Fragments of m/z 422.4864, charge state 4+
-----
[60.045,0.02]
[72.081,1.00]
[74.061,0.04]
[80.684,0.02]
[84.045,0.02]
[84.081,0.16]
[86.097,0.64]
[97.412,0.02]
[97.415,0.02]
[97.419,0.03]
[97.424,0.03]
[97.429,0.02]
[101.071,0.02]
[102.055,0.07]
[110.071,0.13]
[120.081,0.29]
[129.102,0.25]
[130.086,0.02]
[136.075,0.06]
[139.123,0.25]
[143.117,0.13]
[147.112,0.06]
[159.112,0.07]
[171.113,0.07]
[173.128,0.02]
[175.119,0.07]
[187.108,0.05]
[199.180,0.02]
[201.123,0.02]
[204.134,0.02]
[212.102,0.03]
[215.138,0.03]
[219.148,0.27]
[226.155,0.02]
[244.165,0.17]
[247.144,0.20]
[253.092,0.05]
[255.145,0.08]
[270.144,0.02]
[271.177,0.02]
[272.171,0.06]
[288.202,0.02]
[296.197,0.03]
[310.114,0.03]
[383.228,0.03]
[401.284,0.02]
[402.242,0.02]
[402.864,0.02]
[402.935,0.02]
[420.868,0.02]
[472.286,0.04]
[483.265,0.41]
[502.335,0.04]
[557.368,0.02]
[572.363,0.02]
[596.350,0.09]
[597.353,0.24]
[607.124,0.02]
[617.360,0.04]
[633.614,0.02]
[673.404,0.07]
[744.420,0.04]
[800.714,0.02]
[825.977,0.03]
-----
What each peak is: {"175.119": "y(1) +R", "288.202": "y(2) +I", "401.284": "y(3) +I", "502.335": "y(4) +T", "617.360": "y(5) +D", "253.092": "b(2) +DH", "310.114": "b(3) +G", "212.102": "b(4)(2+) +L", "271.177": "y(2)-NH3", "74.061": "immonium T", "84.081": "immonium K-NH3", "86.097": "immonium L/I", "110.071": "immonium H"}
Potential peptides:
- DHGLLAKPTHDTIIR: near certain
Modified residues: none | Elemental formula: C74H123N23O22 | Intensity explained: 22% | Cleavages seen: 8 of 14

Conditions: Species sampled: Schistosoma mansoni. Experimental condition: material: esophageal fragment of adult worm; time: adult, 45 days after mouse infection. enzyme=trypsin. Spectra were acquired on Q Exactive HF.